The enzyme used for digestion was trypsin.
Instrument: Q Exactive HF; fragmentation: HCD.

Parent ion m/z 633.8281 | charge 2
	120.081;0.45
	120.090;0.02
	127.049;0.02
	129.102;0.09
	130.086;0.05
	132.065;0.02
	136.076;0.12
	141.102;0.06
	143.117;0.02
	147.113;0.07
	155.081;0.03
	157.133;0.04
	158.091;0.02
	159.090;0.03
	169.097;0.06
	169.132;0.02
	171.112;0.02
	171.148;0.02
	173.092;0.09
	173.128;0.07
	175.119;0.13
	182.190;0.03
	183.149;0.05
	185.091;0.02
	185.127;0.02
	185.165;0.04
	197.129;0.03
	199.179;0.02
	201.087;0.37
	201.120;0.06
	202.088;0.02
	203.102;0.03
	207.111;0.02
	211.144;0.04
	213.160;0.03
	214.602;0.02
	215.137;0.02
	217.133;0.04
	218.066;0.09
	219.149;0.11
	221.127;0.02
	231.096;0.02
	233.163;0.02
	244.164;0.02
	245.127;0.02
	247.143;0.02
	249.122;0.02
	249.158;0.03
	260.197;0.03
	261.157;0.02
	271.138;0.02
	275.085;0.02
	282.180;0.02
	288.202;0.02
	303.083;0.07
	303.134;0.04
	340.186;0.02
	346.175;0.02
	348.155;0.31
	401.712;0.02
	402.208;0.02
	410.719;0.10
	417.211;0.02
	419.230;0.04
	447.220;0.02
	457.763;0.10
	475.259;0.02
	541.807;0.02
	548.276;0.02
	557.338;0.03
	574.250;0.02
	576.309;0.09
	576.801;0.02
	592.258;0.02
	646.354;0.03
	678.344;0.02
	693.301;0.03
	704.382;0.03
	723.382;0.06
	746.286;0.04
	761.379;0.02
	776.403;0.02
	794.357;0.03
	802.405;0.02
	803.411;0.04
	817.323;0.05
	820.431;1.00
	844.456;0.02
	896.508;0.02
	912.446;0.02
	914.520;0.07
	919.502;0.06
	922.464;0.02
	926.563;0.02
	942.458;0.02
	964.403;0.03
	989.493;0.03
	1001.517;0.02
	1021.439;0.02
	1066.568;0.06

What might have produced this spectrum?
AEFVPFTAQTR - 99%

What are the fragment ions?
y1+ = 175.12, y4+ = 475.26, y5+ = 576.31, y6+ = 723.38, y7+ = 820.43, y7++ = 410.72, y8+ = 919.50, y9+ = 1066.57, b2+ = 201.09, b3+ = 348.16, b4+ = 447.22, y1-NH3+ = 158.09, y7-NH3+ = 803.41, y7-H2O++ = 401.71, y7-NH3++ = 402.21, a2+ = 173.09, a4+ = 419.23, internal-VP-CO = 169.13, internal-VP = 197.13, internal-PF-CO = 217.13, internal-FV-CO = 219.15, internal-FT-CO = 221.13, internal-PF = 245.13, internal-FV = 247.14, internal-FT = 249.12, internal-PFT = 346.18, internal-PFTA = 417.21, immonium F = 120.08, b2+ isotope = 202.09

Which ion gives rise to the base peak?
Ion: y7+. m/z: 820.431. Corresponds to the last 7 residues (PFTAQTR), charge 1+.

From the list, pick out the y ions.
y1, y4, y5, y6, y7, y8 and y9.

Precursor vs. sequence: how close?
Calc. m/z 633.8275, error +1.0 ppm.